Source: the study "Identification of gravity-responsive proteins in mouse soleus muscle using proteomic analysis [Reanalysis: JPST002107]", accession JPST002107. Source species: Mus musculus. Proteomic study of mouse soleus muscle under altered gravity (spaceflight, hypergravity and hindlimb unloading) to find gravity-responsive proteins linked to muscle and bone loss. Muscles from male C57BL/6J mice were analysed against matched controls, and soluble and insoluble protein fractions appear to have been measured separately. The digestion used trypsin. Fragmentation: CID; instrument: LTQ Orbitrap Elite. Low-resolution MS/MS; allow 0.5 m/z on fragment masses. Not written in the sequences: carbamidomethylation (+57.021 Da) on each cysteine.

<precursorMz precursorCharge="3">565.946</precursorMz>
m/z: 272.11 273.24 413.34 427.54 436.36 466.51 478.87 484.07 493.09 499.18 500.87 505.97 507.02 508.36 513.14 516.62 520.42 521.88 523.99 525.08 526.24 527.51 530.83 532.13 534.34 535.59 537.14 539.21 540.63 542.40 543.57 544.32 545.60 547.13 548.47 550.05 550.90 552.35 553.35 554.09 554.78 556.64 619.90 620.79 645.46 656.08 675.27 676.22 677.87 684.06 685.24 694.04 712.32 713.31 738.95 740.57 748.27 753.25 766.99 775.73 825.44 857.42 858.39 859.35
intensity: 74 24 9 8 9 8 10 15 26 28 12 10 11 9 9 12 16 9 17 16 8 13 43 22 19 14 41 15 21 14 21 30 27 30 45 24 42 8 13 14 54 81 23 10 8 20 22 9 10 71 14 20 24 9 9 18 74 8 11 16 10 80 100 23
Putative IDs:
#1 SNKQRQEICQNYK (confidence 99%)
Formula: C69H114N24O24S
Monoisotopic mass: 1694.8159 Da
Explained intensity: 20%
Backbone bonds with an ion: 8 of 12
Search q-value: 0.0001
Precursor neutral mass: 1694.816 Da
Assigned peaks: y6(2+) = 413.34, b7(2+) = 436.36, y12(3+) = 537.14, y4 = 552.35, y9(2+) = 619.90, y10(2+) = 684.06, b11(2+) = 694.04, y5 = 712.32, y5+i = 713.31, y11(2+) = 748.27, y6 = 825.44